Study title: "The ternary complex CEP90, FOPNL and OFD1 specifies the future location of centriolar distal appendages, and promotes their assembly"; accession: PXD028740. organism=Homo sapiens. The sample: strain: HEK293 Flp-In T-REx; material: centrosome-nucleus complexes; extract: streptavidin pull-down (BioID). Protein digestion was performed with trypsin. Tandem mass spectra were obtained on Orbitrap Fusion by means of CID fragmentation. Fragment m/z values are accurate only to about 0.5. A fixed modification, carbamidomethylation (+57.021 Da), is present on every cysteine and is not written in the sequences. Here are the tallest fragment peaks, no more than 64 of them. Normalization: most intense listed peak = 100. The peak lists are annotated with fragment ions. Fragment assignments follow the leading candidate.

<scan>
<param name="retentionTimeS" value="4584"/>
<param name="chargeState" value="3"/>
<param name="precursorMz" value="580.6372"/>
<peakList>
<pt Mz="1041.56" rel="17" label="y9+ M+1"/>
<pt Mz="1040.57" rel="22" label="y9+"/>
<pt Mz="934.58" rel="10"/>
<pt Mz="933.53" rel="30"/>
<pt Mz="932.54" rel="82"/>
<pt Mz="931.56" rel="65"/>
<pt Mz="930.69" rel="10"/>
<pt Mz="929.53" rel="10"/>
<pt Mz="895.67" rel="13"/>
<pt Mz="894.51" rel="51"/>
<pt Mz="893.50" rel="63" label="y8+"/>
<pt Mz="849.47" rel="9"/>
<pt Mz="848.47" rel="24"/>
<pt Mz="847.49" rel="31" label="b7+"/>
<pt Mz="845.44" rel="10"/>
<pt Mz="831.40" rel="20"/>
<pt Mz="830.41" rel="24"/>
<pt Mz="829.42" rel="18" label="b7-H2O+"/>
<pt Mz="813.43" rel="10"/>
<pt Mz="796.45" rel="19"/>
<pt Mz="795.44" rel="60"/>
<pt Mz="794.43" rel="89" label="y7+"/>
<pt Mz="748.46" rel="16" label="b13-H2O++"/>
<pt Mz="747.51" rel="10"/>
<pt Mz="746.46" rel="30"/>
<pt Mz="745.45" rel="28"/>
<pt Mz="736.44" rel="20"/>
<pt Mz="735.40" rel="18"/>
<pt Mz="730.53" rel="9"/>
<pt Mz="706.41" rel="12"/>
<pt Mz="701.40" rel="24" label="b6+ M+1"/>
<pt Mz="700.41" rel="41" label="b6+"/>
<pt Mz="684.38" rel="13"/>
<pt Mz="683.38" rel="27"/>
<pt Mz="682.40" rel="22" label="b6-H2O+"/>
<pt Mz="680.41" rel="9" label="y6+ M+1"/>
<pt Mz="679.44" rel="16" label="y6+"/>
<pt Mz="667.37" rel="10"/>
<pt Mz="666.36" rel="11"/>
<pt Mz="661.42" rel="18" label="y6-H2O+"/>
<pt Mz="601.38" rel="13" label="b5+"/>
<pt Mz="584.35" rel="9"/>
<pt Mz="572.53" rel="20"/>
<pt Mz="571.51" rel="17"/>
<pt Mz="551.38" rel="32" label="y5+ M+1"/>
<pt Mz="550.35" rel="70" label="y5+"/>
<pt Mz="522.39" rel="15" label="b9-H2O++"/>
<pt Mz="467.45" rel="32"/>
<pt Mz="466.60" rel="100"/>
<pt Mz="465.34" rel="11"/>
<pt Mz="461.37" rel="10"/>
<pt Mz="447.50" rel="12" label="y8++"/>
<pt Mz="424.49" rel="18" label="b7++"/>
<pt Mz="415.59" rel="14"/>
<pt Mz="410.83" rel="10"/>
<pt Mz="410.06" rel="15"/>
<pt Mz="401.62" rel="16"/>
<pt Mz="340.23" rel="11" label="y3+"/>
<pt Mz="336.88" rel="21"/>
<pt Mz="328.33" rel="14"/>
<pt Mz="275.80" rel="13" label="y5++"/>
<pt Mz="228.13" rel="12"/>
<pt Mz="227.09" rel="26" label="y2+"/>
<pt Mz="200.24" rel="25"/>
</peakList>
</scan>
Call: QKTENVFVDEPLIHA
Posterior probability: 99%
Competing matches: none close
Mods: none
Molecular formula: C78H122N20O25
Bonds covered: 8 of 14
Protein: Kinectin (KTN1, Q86UP2)
Position in protein: 216-230
Species: Homo sapiens
Precursor neutral mass: 1738.890 Da
Peptide ends: one end was not made by the enzyme
Residues the ladder does not order: Q1-N5, P11-L12, H14-A15